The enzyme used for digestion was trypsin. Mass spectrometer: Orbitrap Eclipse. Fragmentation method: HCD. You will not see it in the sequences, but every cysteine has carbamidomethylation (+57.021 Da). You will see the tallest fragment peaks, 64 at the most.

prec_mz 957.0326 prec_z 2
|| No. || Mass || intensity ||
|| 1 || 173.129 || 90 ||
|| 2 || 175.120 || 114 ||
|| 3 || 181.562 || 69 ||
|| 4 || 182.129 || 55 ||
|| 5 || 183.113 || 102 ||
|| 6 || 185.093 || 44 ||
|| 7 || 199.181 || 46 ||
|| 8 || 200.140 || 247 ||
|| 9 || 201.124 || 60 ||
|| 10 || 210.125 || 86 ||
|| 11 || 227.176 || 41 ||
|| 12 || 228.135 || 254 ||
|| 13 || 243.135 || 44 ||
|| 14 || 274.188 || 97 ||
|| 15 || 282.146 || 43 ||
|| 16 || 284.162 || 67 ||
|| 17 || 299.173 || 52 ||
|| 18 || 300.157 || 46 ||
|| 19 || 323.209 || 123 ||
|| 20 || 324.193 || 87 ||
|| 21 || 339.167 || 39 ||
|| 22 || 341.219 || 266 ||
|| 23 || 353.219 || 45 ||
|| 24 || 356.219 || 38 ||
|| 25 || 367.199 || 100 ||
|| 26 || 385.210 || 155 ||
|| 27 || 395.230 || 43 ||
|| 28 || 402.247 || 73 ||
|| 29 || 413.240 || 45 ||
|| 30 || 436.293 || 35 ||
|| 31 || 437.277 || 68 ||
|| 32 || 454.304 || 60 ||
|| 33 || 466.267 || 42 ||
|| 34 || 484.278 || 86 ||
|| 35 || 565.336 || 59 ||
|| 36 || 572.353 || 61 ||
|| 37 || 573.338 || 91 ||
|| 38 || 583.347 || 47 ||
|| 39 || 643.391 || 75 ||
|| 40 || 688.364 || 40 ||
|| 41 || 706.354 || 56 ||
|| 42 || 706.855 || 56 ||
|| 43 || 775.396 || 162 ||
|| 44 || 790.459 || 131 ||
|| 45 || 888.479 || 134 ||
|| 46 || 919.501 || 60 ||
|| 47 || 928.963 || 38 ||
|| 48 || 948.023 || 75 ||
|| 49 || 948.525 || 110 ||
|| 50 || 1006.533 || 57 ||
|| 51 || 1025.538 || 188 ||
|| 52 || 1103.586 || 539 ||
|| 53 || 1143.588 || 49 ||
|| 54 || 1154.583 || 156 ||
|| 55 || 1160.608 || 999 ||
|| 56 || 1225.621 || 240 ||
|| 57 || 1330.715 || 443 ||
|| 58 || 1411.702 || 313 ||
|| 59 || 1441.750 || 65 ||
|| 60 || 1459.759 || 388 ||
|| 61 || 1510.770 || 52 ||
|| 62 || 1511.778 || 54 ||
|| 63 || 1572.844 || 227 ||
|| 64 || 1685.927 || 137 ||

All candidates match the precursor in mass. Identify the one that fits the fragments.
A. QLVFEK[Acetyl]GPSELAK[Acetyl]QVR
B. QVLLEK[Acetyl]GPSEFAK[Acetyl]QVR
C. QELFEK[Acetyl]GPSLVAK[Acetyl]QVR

Final answer: B, QVLLEK[Acetyl]GPSEFAK[Acetyl]QVR. Matched b and y ions: 7 for A, 18 for B and 5 for C.

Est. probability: 0.90
Identified fragments: y10 1160.608; y9 1103.586; y11 1330.715; y12 1459.759; b3 341.219; b2 228.135; a2 200.140; y13 1572.844; y14 1685.927; y6 790.459; b3-H2O 323.209; y1 175.120; p-NH3 2+ 948.525; y2 274.188; b3-NH3 324.193; b2-H2O 210.125; p-H2O 2+ 948.023; y5 643.391; y3 402.247; b4-NH3 437.277; y12-H2O 1441.750; y4 572.353; b4 454.304; y7 919.501; b5-H2O 565.336; y8 1006.533; internal K[Acetyl]Q 299.173; y10-NH3 1143.588; b5 583.347; internal LL-CO 199.181; internal EK[Acetyl] 300.157; internal LEK[Acetyl] 413.240; internal PS 185.093; internal LE 243.135; internal EK[Acetyl]-H2O 282.146; internal LEK[Acetyl]-H2O 395.230; internal LL 227.176; internal LLE 356.219; b4-H2O 436.293